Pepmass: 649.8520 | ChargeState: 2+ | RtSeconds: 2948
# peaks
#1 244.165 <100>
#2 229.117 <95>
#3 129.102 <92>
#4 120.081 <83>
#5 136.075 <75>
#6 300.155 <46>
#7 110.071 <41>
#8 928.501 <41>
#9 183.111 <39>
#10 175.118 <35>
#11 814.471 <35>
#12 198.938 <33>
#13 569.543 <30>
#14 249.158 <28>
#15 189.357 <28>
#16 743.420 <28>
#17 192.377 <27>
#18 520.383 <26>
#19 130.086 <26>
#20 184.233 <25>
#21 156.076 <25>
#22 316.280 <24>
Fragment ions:
244.165 → y2
743.420 → y7
814.471 → y8
928.501 → y9
229.117 → b2
300.155 → b3
129.102 → y1-H2O
130.086 → y1-NH3
Putative peptide: LDAANAASLDIPK, 99%
Modifications: none | Molecular formula: C56H95N15O20 | Theoretical neutral mass: 1297.6878 Da | Mass error: +1.3 ppm | Matched intensity: 47% | Bond coverage: 6 of 12 | Species: Aspergillus brasiliensis | Observed mass: 1297.689 Da

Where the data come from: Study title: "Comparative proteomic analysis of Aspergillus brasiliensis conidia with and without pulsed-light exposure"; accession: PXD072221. The analysed material came from Aspergillus brasiliensis CBS 101740. Recorded for this sample: strain: CBS 101740; material: conidia; treatment: pulsed light; dose: 1.24 J/cm2. The protein sample was treated with trypsin for digestion. Instrument: Q Exactive HF.